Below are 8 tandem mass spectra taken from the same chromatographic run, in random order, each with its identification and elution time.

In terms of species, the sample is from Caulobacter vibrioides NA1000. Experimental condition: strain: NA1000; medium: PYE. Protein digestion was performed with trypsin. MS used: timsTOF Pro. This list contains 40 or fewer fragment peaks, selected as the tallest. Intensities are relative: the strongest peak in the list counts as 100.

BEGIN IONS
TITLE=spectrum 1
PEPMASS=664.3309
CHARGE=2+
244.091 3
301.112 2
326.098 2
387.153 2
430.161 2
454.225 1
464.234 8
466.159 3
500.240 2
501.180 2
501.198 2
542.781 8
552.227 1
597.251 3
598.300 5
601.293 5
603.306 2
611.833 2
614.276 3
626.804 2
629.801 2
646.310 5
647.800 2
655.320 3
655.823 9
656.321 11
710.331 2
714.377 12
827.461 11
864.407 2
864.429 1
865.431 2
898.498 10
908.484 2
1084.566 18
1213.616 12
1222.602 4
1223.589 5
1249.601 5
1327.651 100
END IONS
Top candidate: NQ[+0.9840]GEAILHSTEK
Estimated probability: 0.85
Alternative assignments: N[+0.9840]QGEAILHSTEK (0.10)
Fragment assignments (top candidate):
| m/z | ion |
|---|---|
| 244.09 | b2 |
| 301.11 | b3 |
| 387.15 | int. Q[+0.9840]GEA |
| 430.16 | b4 |
| 464.23 | y4 |
| 501.20 | b5 |
| 542.78 | y10++ |
| 597.25 | b6-NH3 |
| 598.30 | y11-H2O++ |
| 601.29 | y5 |
| 614.28 | b6 |
| 655.32 | precursor-H2O++ |
| 655.82 | precursor-NH3++ |
| 656.32 | precursor-NH3++ isotope |
| 710.33 | b7-NH3 |
| 714.38 | y6 |
| 827.46 | y7 |
| 864.43 | b8 |
| 898.50 | y8 |
| 1084.57 | y10 |
| 1213.62 | y11 |
| 1327.65 | precursor |
Retention time: 18.1 min

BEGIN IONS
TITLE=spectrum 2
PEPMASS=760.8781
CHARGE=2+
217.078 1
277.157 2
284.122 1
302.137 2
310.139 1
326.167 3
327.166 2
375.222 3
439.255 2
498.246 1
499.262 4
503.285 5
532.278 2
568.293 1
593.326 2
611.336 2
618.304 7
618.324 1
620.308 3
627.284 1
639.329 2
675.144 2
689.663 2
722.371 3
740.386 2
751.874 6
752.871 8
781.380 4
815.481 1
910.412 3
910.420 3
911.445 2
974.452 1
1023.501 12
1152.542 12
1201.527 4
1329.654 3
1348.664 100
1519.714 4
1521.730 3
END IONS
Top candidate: ATPVELEYN[+0.9840]QVEK
Estimated probability: 0.95
Fragment assignments:
| m/z | ion |
|---|---|
| 375.22 | y3 |
| 439.26 | int. PVEL |
| 498.25 | b5 |
| 503.29 | y4 |
| 593.33 | b6-H2O |
| 611.34 | b6 |
| 618.30 | y5 |
| 722.37 | b7-H2O |
| 740.39 | b7 |
| 751.87 | precursor-H2O++ |
| 781.38 | y6 |
| 910.41 | y7 |
| 1023.50 | y8 |
| 1152.54 | y9 |
| 1348.66 | y11 |
Retention time: 28.7 min

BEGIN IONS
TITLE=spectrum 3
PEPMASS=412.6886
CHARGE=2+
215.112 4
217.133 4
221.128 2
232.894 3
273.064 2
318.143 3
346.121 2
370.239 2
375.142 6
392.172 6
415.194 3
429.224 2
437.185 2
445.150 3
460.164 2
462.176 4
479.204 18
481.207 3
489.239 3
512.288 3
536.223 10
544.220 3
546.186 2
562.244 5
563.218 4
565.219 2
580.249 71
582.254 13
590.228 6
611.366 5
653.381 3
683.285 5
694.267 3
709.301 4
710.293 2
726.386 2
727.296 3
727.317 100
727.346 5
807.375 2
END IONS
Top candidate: PFTSC[+57.0215]GR
Estimated probability: 0.99
Fragment assignments:
| m/z | ion |
|---|---|
| 215.11 | y2-NH3 |
| 217.13 | a2 |
| 375.14 | y3-NH3 |
| 392.17 | y3 |
| 415.19 | b4-H2O |
| 462.18 | y4-NH3 |
| 479.20 | y4 |
| 562.24 | y5-H2O |
| 563.22 | y5-NH3 |
| 580.25 | y5 |
| 709.30 | y6-H2O |
| 710.29 | y6-NH3 |
| 727.32 | y6 |
Retention time: 11.6 min

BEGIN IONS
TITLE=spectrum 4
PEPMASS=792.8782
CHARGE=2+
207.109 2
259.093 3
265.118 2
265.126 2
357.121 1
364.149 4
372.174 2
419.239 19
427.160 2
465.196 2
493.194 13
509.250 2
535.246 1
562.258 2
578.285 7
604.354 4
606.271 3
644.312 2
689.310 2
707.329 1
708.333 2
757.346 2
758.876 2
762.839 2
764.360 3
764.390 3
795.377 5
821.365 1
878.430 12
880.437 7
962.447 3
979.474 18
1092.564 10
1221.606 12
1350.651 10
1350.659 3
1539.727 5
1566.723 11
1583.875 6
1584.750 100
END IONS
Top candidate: AYEEITNC[+57.0215]K[+57.0215]PFR
Estimated probability: 0.90
Fragment assignments:
| m/z | ion |
|---|---|
| 207.11 | a2 |
| 259.09 | int. EE |
| 364.15 | b3 |
| 372.17 | int. EEI |
| 419.24 | y3 |
| 465.20 | a4 |
| 493.19 | b4 |
| 578.29 | a5 |
| 604.35 | y4 |
| 606.27 | b5 |
| 689.31 | b6-H2O |
| 707.33 | b6 |
| 757.35 | y11++ |
| 764.39 | y5 |
| 821.37 | b7 |
| 878.43 | y6 |
| 962.45 | y7-NH3 |
| 979.47 | y7 |
| 1092.56 | y8 |
| 1221.61 | y9 |
| 1350.65 | y10 |
| 1584.75 | precursor |
Retention time: 25.1 min

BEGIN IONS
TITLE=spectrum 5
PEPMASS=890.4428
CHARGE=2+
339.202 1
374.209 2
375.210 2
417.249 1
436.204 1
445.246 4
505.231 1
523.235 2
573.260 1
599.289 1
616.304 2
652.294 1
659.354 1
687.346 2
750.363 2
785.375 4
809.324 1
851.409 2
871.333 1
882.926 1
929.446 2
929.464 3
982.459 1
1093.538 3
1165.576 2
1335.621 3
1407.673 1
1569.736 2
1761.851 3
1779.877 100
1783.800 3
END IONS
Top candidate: PIYAGNALETVQSSDSK
Estimated probability: 0.99
Fragment assignments:
| m/z | ion |
|---|---|
| 374.21 | b3 |
| 417.25 | a4 |
| 436.20 | y4 |
| 445.25 | b4 |
| 505.23 | y5-H2O |
| 523.24 | y5 |
| 599.29 | b6-NH3 |
| 616.30 | b6 |
| 659.35 | a7 |
| 687.35 | b7 |
| 750.36 | y7 |
| 785.38 | y15++ |
| 851.41 | y8 |
| 929.46 | b9 |
| 1093.54 | y10 |
| 1569.74 | y15 |
| 1779.88 | precursor |
Retention time: 31.9 min

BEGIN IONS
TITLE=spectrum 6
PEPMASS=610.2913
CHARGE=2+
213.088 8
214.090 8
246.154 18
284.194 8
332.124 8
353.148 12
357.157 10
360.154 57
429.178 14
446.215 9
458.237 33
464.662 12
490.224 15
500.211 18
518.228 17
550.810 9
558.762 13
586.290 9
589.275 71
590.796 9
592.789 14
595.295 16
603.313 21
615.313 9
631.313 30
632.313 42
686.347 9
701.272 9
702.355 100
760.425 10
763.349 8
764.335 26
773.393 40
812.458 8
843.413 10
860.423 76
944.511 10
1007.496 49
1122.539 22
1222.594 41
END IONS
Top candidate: PDFSALMPDAR
Estimated probability: 0.99
Fragment assignments:
| m/z | ion |
|---|---|
| 213.09 | b2 |
| 246.15 | y2 |
| 360.15 | b3 |
| 429.18 | b4-H2O |
| 458.24 | y4 |
| 500.21 | b5-H2O |
| 518.23 | b5 |
| 589.28 | y5 |
| 603.31 | a6 |
| 631.31 | b6 |
| 702.36 | y6 |
| 773.39 | y7 |
| 843.41 | y8-NH3 |
| 860.42 | y8 |
| 1007.50 | y9 |
| 1122.54 | y10 |
Retention time: 40.0 min

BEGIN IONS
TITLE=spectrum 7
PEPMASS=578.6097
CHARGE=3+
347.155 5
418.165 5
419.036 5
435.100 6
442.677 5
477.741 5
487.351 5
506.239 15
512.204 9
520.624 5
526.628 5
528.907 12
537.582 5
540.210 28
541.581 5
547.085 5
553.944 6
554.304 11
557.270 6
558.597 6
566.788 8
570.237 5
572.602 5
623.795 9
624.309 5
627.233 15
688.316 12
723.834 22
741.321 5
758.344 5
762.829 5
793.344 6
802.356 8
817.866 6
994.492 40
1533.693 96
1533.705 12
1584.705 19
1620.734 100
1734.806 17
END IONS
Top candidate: LSSAEDHPDVEELHR
Estimated probability: 0.99
Fragment assignments:
| m/z | ion |
|---|---|
| 554.30 | y4 |
| 570.24 | int. PDVEE |
| 572.60 | precursor-H2O+++ |
| 623.80 | y10++ |
| 688.32 | y11++ |
| 723.83 | y12++ |
| 758.34 | y13-H2O++ |
| 802.36 | y14-NH3++ |
| 994.49 | y8 |
| 1533.69 | y13 |
| 1620.73 | y14 |
Retention time: 19.2 min

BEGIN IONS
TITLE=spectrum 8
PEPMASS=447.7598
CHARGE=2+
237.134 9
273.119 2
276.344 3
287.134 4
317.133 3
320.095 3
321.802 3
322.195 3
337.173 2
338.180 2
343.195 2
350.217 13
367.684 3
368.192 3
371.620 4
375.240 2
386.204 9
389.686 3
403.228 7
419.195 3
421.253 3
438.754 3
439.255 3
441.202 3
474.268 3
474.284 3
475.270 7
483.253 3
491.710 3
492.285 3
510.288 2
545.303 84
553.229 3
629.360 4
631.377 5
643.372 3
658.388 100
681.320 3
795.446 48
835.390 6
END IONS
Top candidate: VHIAAVER
Estimated probability: 0.99
Fragment assignments:
| m/z | ion |
|---|---|
| 237.13 | b2 |
| 287.13 | y2-NH3 |
| 350.22 | b3 |
| 386.20 | y3-NH3 |
| 403.23 | y3 |
| 421.25 | b4 |
| 438.75 | precursor-H2O++ |
| 439.26 | precursor-H2O++ isotope |
| 474.27 | y4 |
| 474.28 | b5-H2O |
| 492.29 | b5 |
| 545.30 | y5 |
| 658.39 | y6 |
| 795.45 | y7 |
Retention time: 15.7 min